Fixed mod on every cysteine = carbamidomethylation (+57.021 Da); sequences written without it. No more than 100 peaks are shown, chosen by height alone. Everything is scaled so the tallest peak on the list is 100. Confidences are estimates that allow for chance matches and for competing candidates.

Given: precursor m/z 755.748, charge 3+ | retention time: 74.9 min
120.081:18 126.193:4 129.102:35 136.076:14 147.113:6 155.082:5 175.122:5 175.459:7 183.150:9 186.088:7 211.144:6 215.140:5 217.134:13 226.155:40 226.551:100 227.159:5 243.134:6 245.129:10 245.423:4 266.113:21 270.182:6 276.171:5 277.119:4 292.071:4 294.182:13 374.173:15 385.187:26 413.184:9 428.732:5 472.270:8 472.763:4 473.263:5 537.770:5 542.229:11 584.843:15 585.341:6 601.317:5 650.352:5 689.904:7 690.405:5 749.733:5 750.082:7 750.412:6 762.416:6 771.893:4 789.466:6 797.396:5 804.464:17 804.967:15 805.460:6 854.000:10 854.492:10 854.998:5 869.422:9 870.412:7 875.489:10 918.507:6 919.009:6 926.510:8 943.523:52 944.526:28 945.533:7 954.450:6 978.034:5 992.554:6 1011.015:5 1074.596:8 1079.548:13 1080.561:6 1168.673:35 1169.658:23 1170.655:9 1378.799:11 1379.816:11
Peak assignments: 120.081 = imm F; 129.102 = y1-H2O; 147.113 = y1; 155.082 = int. GP; 183.150 = int. PI-CO; 186.088 = b2; 211.144 = int. PI; 217.134 = int. PF-CO; 226.155 = int. PK; 227.159 = int. PK isotope; 245.129 = int. PF; 266.113 = b3-NH3; 276.171 = y2-H2O; 277.119 = int. FE; 294.182 = y2; 374.173 = int. PFE; 413.184 = b4-NH3; 472.270 = y9 2+; 542.229 = b5-NH3; 584.843 = y11 2+; 585.341 = y11 2+ isotope; 689.904 = y13 2+; 690.405 = y13 2+ isotope; 749.733 = parent-H2O 3+; 750.082 = parent-NH3 3+; 750.412 = parent-NH3 3+ isotope; 789.466 = y7; 804.464 = y16 2+; 804.967 = y16 2+ isotope; 854.000 = y17 2+; 869.422 = b9-H2O; 870.412 = b9-NH3; 918.507 = y18 2+; 919.009 = y18 2+ isotope; 926.510 = y9-NH3; 943.523 = y9; 944.526 = y9 isotope; 945.533 = y9 2nd isotope; 978.034 = b20-NH3 2+; 1079.548 = b11-H2O; 1080.561 = b11-H2O isotope; 1168.673 = y11; 1378.799 = y13
Plausible peptides:
1) QGPFEVGTAPIPKPGPGEVLFK - 0.90
Modified residues: none | Chemical formula: C107H165N25O29 | Share of listed intensity explained: 62% | Source protein: Enoyl reductase (ER) domain-containing protein (FOMPIDRAFT_1023738, S8FFX6) | Residues: 13-34 | Precursor neutral mass: 2264.222 Da | Order not shown by the fragments: Q1-G2, P3-F4, G7-A9, P10-I11, P12-K13, P14-G15, P16-L20

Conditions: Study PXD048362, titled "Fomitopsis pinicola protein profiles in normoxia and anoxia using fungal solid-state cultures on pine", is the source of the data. The sample was prepared from Fomitopsis pinicola. Digestion: trypsin. Note that the instrument was Orbitrap Exploris 480.